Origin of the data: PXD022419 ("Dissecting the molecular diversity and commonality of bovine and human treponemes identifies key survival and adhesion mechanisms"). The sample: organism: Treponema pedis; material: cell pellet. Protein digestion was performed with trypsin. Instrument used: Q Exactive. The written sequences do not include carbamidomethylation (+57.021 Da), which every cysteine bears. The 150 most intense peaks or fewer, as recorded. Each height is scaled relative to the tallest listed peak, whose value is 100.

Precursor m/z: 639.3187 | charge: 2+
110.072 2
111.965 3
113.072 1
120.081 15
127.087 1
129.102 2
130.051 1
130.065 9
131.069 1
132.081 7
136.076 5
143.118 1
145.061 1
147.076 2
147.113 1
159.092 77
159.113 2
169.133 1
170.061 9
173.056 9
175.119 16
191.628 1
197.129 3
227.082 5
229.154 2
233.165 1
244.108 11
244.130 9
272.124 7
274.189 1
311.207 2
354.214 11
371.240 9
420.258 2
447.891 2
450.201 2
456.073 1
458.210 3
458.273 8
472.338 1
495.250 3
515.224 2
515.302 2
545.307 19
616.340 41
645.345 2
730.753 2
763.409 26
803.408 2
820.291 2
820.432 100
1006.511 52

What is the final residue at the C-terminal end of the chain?
Residue: arginine (R).

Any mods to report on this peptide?
Negative.

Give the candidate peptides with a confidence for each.
DGVWGFASSPVR
Probability: 99%

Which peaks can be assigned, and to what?
mz,ion
175.12,y1
274.19,y2
371.24,y3
458.27,y4
545.31,y5
616.34,y6
763.41,y7
820.43,y8
1006.51,y9
173.06,b2
272.12,b3
515.22,b5
354.21,y3-NH3
803.41,y8-NH3
495.25,y9-NH3 2+
145.06,a2
244.13,a3
169.13,internal PV-CO
197.13,internal PV
244.11,internal WG
120.08,Imm-F
159.09,Imm-W

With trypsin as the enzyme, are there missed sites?
None present.